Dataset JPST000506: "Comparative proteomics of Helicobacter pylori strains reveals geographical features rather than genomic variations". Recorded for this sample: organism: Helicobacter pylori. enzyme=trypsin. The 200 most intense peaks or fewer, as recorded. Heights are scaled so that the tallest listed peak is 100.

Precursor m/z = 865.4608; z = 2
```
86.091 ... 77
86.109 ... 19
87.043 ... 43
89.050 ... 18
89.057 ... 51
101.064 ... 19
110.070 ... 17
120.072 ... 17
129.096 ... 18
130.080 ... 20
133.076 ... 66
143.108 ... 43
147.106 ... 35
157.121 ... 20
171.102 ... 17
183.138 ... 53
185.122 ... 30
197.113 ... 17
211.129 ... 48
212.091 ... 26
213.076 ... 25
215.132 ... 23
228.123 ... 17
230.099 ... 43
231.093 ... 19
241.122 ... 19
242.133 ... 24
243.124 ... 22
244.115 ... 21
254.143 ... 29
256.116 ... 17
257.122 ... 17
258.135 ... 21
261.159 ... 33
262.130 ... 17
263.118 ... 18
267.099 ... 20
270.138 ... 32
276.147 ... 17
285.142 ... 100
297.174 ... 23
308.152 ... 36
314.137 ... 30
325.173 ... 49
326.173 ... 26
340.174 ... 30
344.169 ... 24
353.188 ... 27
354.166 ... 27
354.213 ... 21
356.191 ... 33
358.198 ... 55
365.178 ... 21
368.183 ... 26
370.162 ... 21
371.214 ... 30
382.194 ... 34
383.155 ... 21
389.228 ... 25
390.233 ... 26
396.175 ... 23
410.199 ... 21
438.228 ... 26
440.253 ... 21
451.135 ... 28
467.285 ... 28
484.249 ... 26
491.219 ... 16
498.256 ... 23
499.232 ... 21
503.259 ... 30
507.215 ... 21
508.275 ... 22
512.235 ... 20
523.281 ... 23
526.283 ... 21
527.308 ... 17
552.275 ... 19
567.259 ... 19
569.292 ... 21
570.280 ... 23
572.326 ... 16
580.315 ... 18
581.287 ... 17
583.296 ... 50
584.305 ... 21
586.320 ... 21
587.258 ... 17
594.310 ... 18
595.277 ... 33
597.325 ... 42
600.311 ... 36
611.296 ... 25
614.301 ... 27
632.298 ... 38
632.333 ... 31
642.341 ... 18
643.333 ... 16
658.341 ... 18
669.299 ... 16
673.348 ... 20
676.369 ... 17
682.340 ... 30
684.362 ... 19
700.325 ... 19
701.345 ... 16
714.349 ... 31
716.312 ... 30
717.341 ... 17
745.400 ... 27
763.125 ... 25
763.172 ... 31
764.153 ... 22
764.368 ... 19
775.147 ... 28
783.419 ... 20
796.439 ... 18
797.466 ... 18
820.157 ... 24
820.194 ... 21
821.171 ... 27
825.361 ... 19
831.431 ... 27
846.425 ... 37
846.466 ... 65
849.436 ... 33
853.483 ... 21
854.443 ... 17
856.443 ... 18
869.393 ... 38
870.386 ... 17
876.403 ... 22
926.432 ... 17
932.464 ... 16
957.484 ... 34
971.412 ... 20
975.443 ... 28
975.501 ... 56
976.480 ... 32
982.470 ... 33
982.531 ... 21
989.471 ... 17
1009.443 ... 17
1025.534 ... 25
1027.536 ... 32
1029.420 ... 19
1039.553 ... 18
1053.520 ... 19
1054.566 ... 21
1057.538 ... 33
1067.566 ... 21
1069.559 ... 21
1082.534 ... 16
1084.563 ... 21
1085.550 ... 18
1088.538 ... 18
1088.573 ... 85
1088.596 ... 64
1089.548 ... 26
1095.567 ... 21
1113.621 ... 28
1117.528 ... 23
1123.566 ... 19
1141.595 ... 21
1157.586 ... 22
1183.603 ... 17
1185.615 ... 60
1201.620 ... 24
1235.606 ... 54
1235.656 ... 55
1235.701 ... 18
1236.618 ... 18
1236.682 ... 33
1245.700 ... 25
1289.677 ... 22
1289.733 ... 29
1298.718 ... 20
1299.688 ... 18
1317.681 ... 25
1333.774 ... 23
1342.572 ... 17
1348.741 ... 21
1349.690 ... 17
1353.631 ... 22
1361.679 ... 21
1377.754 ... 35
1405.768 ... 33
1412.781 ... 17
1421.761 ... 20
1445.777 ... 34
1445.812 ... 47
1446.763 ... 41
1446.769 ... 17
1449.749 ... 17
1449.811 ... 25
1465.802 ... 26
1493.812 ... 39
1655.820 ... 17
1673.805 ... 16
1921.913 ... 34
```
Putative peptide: GINPLFLETLENLEK (confidence 0.90)
Formula: C79H128N18O25
Theoretical neutral mass: 1728.9298 Da
Share of listed intensity explained: 8%
Bonds covered: 8 of 14
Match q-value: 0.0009
Precursor neutral mass: 1728.907 Da
Residues whose order the peaks leave open: G1-N3, E11-K15
Marked peaks:
* 632.333 = y5
* 745.400 = y6
* 846.466 = y7
* 975.501 = y8
* 1088.573 = y9
* 1235.656 = y10
* 1348.741 = y11
* 1445.777 = y12
* 957.484 = y8-H2O
* 365.178 = b4-NH3
* 1446.769 = y12 iso1